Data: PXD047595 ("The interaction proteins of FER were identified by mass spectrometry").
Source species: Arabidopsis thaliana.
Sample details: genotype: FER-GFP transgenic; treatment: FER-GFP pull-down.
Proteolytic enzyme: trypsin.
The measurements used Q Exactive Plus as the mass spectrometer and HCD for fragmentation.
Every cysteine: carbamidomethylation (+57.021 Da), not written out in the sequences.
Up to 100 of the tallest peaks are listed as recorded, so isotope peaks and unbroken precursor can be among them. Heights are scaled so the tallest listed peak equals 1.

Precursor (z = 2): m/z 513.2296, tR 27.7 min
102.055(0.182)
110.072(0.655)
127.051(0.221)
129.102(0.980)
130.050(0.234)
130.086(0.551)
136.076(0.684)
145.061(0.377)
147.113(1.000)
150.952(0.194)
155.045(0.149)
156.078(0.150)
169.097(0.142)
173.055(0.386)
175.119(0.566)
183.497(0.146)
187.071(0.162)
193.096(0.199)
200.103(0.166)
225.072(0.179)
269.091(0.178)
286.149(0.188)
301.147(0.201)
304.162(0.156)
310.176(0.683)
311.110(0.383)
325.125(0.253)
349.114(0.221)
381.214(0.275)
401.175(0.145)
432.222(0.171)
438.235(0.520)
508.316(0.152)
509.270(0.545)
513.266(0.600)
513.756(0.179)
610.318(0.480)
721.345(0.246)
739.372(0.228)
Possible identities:
#1 DGNETAGAYK, very strong
Precursor error: -1.5 ppm
Share of listed intensity explained: 56%
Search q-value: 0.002
Order not fixed by the main ion series: D1-G2, N3-E4
Explained peaks: 147.113: y1; 129.102: y1-H2O; 136.076: Y immonium; 310.176: y2; 130.086: y1-NH3; 509.270: y5; 438.235: y4; 610.318: y6; 173.055: b2; 145.061: a2; 381.214: y3; 721.345: y7-H2O; 102.055: E immonium; 269.091: b3-H2O; 200.103: internal AGA; 155.045: b2-H2O